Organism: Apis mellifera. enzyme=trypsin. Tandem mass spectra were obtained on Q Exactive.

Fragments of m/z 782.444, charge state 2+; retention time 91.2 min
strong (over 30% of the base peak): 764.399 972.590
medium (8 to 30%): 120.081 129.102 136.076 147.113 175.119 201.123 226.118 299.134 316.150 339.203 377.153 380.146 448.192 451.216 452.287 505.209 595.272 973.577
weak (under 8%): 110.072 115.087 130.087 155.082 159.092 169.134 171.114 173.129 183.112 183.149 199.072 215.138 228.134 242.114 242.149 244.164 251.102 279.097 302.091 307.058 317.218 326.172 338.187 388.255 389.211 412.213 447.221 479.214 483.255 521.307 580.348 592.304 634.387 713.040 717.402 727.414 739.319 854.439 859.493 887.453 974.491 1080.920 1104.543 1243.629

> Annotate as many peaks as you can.
y1 = 147.113, y4 = 521.307, y5 = 634.387, y8 = 972.590, b2 = 201.123, b3 = 316.150, b4 = 479.214, b5 = 592.304, y1-H2O = 129.102, y1-NH3 = 130.087, b2-H2O = 183.112, a2 = 173.129, a4 = 451.216, IPQ internal = 339.203, TDY internal = 380.146, IPQI internal = 452.287, PQIIQ internal = 580.348, PQIIQF internal = 727.414, imm F = 120.081, imm Y = 136.076

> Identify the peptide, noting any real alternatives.
1. VTDYIPQIIQFVK [99%]

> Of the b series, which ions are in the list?
b2, b3, b4 and b5.

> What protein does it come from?
cysteine--tRNA ligase (LOC725909, A0A7M7L518), residues 156 to 168.

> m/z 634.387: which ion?
That peak, m/z 634.387, is y5: the last 5 residues (IQFVK), charge 1+.

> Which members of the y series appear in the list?
y1, y4, y5 and y8.